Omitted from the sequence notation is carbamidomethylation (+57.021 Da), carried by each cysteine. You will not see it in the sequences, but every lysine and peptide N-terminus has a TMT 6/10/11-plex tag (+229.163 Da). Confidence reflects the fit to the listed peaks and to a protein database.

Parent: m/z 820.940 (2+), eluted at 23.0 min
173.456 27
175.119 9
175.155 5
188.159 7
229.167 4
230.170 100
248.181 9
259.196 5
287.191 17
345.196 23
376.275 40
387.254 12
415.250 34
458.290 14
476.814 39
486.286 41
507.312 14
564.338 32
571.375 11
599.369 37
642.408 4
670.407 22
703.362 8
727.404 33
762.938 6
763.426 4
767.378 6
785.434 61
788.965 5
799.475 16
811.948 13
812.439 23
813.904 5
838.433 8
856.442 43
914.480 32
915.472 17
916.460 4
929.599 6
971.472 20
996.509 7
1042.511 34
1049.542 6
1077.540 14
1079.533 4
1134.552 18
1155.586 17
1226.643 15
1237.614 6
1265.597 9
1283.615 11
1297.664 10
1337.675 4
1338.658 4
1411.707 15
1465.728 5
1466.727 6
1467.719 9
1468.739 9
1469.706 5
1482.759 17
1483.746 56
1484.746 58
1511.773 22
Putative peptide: GQALADEYGMK (99%)
PTMs: only the fixed ones | Bond coverage: 10 of 10
Peak annotations:
  230.170 tag ion
  259.196 a1
  287.191 b1
  376.275 y1
  387.254 a2
  415.250 b2
  458.290 a3
  486.286 b3
  507.312 y2
  564.338 y3
  571.375 a4
  599.369 b4
  642.408 a5
  670.407 b5
  727.404 y4
  785.434 b6
  838.433 y5-H2O
  856.442 y5
  914.480 b7
  971.472 y6
  1042.511 y7
  1049.542 a8
  1077.540 b8
  1134.552 b9
  1155.586 y8
  1226.643 y9
  1237.614 a10
  1265.597 b10
  1337.675 y10-NH3

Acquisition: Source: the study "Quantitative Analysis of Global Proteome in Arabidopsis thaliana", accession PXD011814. The sample was sourced from Arabidopsis thaliana. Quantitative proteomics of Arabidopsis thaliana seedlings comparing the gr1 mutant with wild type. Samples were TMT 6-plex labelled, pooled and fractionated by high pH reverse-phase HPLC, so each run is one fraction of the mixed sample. The sample: material: seedling. For digestion, trypsin was used. Instrument used: Q Exactive. Fragmentation used: HCD.